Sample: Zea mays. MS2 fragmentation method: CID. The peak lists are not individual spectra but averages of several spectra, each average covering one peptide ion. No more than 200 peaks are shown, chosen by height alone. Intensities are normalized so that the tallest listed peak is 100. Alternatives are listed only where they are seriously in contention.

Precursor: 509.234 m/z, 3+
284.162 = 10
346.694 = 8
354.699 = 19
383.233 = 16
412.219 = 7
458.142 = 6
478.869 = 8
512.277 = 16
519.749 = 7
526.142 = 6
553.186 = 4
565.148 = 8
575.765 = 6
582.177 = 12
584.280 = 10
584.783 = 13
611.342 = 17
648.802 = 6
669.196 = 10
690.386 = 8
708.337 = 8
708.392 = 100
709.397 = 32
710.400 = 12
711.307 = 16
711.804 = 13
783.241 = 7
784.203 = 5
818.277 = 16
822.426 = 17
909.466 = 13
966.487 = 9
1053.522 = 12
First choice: NDENSGSNPVEVHK (near certain)
Chemical formula: C61H96N20O26
Theoretical neutral mass: 1524.6805 Da
Share of listed intensity explained: 71%
Order taken from the database: N1-D2, V12-K14
Fragment assignments:
y6^2: 354.699
y3: 383.233
y4: 512.277
y11-17^2: 575.765
y11^2: 584.280
y11^2 13C: 584.783
y5: 611.342
y12^2: 648.802
y6-18: 690.386
y6: 708.392
y6 13C: 709.397
y6 13C2: 710.400
b8: 818.277
y7: 822.426
y8: 909.466
y9: 966.487
y10: 1053.522